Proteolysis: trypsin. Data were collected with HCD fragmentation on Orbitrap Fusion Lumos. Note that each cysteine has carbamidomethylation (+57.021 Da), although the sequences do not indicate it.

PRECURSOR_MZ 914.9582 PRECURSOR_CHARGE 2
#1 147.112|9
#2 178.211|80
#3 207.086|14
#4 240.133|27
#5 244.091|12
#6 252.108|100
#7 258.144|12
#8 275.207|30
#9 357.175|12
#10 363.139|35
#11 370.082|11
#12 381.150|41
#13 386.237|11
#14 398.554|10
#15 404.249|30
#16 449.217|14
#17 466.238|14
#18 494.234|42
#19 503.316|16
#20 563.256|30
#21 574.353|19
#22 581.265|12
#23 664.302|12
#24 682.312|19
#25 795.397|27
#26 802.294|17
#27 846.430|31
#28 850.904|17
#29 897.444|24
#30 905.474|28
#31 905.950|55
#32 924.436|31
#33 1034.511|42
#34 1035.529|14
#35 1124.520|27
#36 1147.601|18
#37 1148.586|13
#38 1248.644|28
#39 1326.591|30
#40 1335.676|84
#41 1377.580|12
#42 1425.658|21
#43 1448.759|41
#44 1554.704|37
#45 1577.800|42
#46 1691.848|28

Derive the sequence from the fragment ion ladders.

Given a precursor m/z of 914.9582 and a charge of 2+, the neutral mass equals 1827.902 Da.

y series (read from the C-terminus; start 19.018, water plus a proton):
y1 147.112: +128.094 = K
y2 275.207: +128.095 = K
y3 404.249: +129.042 = E
y4 503.316: +99.067 = V
y5 574.353: +71.037 = A
y? 905.474: +331.121 = a stretch that the mass alone does not identify
y? 1034.511: +129.037 = E
y? 1147.601: +113.090 = L/I
y? 1248.644: +101.043 = T
y? 1335.676: +87.032 = S
y? 1448.759: +113.083 = L/I
y? 1577.800: +129.041 = E
y? 1691.848: +114.048 = N
MH+ exceeds the last y ion by 137.06, corresponding to H

b ions in order from the N-terminus, measured from a proton (1.007):
b2 252.108: +251.101 = maybe H + N; order not shown
b3 381.150: +129.042 = E
b4 494.234: +113.084 = L/I
b5 581.265: +87.031 = S
b6 682.312: +101.047 = T
b7 795.397: +113.085 = L/I
b8 924.436: +129.039 = E
b10 1124.520: +200.084 = maybe A + E; order not shown
b12 1326.591: +202.071 = maybe A + M, or D + S; order not shown
b13 1425.658: +99.067 = V
b14 1554.704: +129.046 = E
What is left from the last b ion to MH+ less water: 256.19 = a gap consistent with K + K

b 1124.520 plus y 574.353 differs from the neutral mass plus two protons by 131.04 = M

So far the sequence reads HNELSTLE(200.084 Da)MAVEKK, with masses in place of the unread parts. I and L are not distinguished.

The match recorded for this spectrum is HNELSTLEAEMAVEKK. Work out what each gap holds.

- AE: calculated 200.080, observed 200.084
Calculated mass 1827.904 Da; observed 1827.902 Da.

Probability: 99%
Peak annotations:
- y1, 147.112
- int. EK-18, 240.133
- int. NE, 244.091
- b2, 252.108
- int. EK, 258.144
- y2, 275.207
- int. NEL, 357.175
- b3-18, 363.139
- b3, 381.150
- y3-18, 386.237
- y3, 404.249
- a4, 466.238
- b4, 494.234
- y4, 503.316
- b5-18, 563.256
- y5, 574.353
- b5, 581.265
- b6-18, 664.302
- b6, 682.312
- b7, 795.397
- y15^2, 846.430
- y8, 905.474
- parent-18^2, 905.950
- b8, 924.436
- y9, 1034.511
- b10, 1124.520
- y10, 1147.601
- y11, 1248.644
- b12, 1326.591
- y12, 1335.676
- b13, 1425.658
- y13, 1448.759
- b14, 1554.704
- y14, 1577.800
- y15, 1691.848